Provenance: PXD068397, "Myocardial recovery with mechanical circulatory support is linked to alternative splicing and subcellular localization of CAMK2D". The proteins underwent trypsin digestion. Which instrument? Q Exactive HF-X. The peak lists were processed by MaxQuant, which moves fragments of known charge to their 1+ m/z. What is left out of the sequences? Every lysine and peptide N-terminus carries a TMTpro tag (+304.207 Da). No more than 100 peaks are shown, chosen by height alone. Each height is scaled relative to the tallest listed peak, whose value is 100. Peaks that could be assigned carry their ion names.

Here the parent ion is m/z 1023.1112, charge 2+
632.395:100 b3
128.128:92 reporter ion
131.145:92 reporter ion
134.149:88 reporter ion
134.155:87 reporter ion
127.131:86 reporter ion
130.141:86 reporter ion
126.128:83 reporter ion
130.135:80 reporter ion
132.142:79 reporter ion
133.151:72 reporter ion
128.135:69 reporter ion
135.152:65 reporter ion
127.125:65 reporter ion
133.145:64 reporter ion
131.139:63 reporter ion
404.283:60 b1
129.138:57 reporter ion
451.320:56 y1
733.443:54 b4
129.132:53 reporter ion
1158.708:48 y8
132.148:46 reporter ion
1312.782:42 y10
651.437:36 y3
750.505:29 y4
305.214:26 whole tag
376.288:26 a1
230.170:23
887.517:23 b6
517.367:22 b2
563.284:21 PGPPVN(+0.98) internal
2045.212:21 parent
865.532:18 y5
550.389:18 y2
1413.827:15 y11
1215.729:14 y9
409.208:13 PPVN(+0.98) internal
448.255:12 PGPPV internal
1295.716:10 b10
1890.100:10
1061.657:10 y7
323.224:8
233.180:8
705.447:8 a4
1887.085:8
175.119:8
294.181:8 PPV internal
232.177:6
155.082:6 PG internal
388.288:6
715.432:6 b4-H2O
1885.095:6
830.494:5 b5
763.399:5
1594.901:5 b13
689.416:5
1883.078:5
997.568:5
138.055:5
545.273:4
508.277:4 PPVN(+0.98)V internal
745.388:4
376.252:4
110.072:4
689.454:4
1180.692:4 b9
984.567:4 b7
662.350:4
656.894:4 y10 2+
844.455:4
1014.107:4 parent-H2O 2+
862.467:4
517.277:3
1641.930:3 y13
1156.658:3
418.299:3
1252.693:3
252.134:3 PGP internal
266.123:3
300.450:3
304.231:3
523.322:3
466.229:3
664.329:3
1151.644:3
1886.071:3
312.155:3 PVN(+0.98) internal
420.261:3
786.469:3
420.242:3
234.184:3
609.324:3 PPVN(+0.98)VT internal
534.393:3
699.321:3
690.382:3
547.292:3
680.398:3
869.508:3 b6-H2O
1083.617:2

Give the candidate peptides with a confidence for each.
VLDTPGPPVN(+0.98)VTVK, probability 99%

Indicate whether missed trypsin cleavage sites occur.
There are none.

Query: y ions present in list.
y1, y2, y3, y4, y5, y7, y8, y9, y10, y11 and y13.

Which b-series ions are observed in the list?
b1, b2, b3, b4, b5, b6, b7, b9, b10 and b13.